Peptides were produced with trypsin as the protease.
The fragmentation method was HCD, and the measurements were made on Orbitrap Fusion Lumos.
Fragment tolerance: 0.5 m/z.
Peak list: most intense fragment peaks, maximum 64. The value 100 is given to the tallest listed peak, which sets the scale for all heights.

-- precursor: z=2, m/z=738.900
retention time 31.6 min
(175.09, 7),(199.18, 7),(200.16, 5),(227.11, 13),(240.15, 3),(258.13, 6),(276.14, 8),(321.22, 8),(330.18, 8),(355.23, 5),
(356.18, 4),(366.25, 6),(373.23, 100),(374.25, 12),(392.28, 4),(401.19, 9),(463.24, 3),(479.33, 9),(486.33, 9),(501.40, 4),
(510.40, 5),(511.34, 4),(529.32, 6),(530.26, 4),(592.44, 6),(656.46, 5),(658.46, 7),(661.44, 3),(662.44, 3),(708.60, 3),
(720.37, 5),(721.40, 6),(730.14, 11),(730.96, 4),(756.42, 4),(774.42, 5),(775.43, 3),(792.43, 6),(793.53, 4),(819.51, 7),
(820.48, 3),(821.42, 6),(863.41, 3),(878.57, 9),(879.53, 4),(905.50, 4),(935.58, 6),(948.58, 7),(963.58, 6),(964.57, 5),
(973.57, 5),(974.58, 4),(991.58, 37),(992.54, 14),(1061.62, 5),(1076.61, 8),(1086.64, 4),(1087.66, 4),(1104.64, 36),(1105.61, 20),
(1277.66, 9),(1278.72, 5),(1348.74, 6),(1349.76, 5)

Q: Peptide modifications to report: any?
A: No modifications to list.

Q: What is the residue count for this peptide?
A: Peptide length = 13 residues.

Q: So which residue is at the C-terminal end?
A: K = lysine.

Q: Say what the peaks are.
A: {"y(2) +EK": 276.14, "y(3) +P": 373.23, "y(4) +I": 486.33, "y(6) +GL": 656.46, "y(7) +Y": 819.51, "y(8) +E": 948.58, "y(9) +L": 1061.62, "y(11) +SE": 1277.66, "y(12) +A": 1348.74, "b(2) +KA": 200.16, "b(5) +SEL": 529.32, "b(6) +E": 658.46, "b(7) +Y": 821.42, "b(8) +G": 878.57, "b(9) +L": 991.58, "b(10) +I": 1104.64, "y(2)-H2O": 258.13, "y(3)-H2O": 355.23, "y(7)-H2O(2+)": 401.19, "b(9)-H2O": 973.57, "b(10)-H2O": 1086.64, "a(5)": 501.40, "a(9)": 963.58, "a(10)": 1076.61, "precursor-H2O(2+)": 730.14, "y(3) iso1": 374.25, "y(7) iso1": 820.48, "b(8) iso1": 879.53, "b(9) iso1": 992.54, "b(10) iso1": 1105.61, "y(11) iso1": 1278.72, "y(12) iso1": 1349.76}

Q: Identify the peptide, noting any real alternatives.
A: KASELEYGLIPEK, very strong